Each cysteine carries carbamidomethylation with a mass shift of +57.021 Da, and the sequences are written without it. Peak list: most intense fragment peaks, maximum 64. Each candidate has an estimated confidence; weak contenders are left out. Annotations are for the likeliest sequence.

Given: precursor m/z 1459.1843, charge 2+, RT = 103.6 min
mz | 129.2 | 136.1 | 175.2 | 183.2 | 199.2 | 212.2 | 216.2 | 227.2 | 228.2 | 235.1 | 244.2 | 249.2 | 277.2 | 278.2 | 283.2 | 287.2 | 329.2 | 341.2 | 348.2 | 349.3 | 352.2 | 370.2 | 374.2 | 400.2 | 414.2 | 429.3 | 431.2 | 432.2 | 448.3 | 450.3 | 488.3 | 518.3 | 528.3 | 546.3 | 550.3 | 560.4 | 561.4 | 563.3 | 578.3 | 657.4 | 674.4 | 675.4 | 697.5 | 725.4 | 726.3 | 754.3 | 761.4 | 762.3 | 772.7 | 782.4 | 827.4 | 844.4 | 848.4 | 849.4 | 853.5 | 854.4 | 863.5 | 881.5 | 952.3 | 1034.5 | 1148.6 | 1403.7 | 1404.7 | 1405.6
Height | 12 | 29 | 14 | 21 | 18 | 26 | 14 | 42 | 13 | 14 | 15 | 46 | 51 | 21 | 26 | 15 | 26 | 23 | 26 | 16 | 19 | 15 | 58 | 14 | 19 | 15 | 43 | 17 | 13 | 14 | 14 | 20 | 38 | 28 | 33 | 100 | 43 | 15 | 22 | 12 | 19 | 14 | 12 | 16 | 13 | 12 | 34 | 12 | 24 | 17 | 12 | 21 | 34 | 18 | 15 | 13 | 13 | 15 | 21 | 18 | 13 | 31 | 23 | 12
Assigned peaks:
278.2,y2 +MK
560.4,y5 +PNA
674.4,y6 +N
761.4,y7 +S
848.4,y8 +S
1034.5,y9 +W
1148.6,y10 +N
1403.7,y13 +PGT
277.2,b2 +LY
348.2,b3 +A
563.3,b5 +TN
129.2,y1-H2O
657.4,y6-NH3
431.2,b4-H2O
546.3,b5-NH3
249.2,a2
136.1,imm. Y
432.2,b4-H2O M+1
561.4,y5 M+1
762.3,y7 M+1
849.4,y8 M+1
1404.7,y13 M+1
Best candidate: LYATNPEFGFFGVAPGTNWSSNPNAMK
Confidence in the match: probable, 90%
Mods: none | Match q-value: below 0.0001 | Source protein: Phosphoenolpyruvate carboxykinase [GTP] (pckG, A0QP32) | Species: Mycolicibacterium smegmatis | Observed mass: 2916.354 Da

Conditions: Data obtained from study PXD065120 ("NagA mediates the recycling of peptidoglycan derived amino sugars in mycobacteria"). The sample is from Mycolicibacterium smegmatis. Recorded for this sample: material: whole cells; medium: Middlebrook 7H9; time: mid-exponential phase (OD600 0.8); genotype: wild type. Digestion protease: trypsin. Acquired on Orbitrap Fusion. Low-resolution MS/MS; allow 0.5 m/z on fragment masses.